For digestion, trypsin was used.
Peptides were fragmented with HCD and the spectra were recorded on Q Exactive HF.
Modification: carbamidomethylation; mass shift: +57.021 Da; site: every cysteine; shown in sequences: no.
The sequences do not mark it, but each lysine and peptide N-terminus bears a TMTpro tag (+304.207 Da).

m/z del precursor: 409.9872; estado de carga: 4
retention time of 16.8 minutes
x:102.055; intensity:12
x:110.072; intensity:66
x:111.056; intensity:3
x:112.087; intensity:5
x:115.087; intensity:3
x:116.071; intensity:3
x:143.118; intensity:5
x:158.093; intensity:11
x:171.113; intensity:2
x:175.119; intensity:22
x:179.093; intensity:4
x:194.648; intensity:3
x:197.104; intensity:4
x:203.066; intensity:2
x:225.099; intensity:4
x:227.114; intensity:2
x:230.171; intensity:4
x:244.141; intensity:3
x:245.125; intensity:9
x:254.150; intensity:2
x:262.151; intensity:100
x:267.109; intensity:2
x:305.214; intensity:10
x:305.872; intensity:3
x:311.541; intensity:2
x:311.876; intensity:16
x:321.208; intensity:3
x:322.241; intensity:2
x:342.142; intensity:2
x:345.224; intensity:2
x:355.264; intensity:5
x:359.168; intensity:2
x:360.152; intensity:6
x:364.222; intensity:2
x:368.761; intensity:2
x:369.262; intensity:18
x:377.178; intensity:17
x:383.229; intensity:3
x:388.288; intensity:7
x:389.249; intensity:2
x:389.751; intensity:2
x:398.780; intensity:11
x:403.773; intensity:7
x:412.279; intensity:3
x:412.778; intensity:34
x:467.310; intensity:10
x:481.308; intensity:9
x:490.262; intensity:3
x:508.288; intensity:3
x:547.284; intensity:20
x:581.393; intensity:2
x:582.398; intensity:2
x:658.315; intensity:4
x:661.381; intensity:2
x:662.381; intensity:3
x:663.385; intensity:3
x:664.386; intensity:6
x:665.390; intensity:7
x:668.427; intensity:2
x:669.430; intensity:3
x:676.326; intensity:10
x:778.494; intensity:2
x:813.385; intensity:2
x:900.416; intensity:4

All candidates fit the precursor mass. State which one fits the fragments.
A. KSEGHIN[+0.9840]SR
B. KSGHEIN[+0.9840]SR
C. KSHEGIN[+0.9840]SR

C
Matched b and y ions stand at 9 for A, 9 for B and 14 for C.

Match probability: 0.99
Annotation: 175.119 -> y1+; 262.151 -> y2+; 377.178 -> y3+; 490.262 -> y4+; 547.284 -> y5+; 676.326 -> y6+; 813.385 -> y7+; 900.416 -> y8+; 369.262 -> b1++; 412.778 -> b2++; 481.308 -> b3++; 321.208 -> b3+++; 364.222 -> b4+++; 383.229 -> b5+++; 158.093 -> y1-NH3+; 244.141 -> y2-H2O+; 245.125 -> y2-NH3+; 359.168 -> y3-H2O+; 360.152 -> y3-NH3+; 658.315 -> y6-H2O+; 403.773 -> b2-H2O++; 143.118 -> int(GI-CO); 171.113 -> int(GI); 197.104 -> int(SH-CO); 203.066 -> int(N[+0.9840]S); 225.099 -> int(SH); 267.109 -> int(HE); 102.055 -> Imm-E; 110.072 -> Imm-H; 112.087 -> Imm-R-NH3; 305.214 -> tag ion